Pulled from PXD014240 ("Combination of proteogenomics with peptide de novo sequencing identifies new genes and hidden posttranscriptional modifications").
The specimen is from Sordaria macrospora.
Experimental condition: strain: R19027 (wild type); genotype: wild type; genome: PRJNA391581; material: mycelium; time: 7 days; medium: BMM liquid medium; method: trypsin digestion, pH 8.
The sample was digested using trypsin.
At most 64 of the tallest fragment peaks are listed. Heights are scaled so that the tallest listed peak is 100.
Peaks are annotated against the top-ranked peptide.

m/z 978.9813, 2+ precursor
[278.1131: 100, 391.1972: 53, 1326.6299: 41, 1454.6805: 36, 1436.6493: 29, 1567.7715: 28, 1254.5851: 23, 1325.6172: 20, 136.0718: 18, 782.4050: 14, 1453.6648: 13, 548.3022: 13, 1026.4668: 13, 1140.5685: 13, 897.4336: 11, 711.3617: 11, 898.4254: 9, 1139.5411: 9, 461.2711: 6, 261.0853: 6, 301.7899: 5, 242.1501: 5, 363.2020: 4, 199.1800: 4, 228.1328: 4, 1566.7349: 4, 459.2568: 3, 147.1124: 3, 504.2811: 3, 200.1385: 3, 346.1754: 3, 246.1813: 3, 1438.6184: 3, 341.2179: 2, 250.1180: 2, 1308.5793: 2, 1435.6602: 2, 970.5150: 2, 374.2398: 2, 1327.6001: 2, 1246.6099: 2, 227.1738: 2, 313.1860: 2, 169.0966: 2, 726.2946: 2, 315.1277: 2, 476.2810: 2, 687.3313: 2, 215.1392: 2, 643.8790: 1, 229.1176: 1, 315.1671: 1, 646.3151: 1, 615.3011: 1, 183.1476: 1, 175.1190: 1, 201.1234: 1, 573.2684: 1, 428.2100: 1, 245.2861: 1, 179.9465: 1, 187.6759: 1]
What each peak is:
ion	m/z
y1	147.1124
y2	246.1813
y3	374.2398
y4	461.2711
y5	548.3022
y6	711.3617
y7	782.4050
y8	897.4336
y9	1026.4668
y10	1139.5411
y11	1254.5851
y12	1325.6172
y13	1453.6648
b2	278.1131
b3	391.1972
b4	504.2811
y12-17	1308.5793
y13-18	1435.6602
y13-17	1436.6493
b2-17	261.0853
a2	250.1180
a3	363.2020
internal II-28	199.1800
internal NI-28	200.1385
internal DL-28	201.1234
internal II	227.1738
internal NI	228.1328
internal DL	229.1176
internal IQ	242.1501
internal IQA	313.1860
internal QAD	315.1277
internal SQV	315.1671
internal NII	341.2179
internal IQAD	428.2100
Rank 1: YNIIQADLEDAYSSQVK, 0.99
Elemental formula: C86H133N21O31 | Calculated monoisotopic mass: 1955.9476 Da | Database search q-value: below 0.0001 | From protein: 26S proteasome regulatory subunit 6B homolog (SMACR_03700, A0A8S9A389) | Neutral mass: 1955.948 Da | Order not shown by the fragments: Y1-N2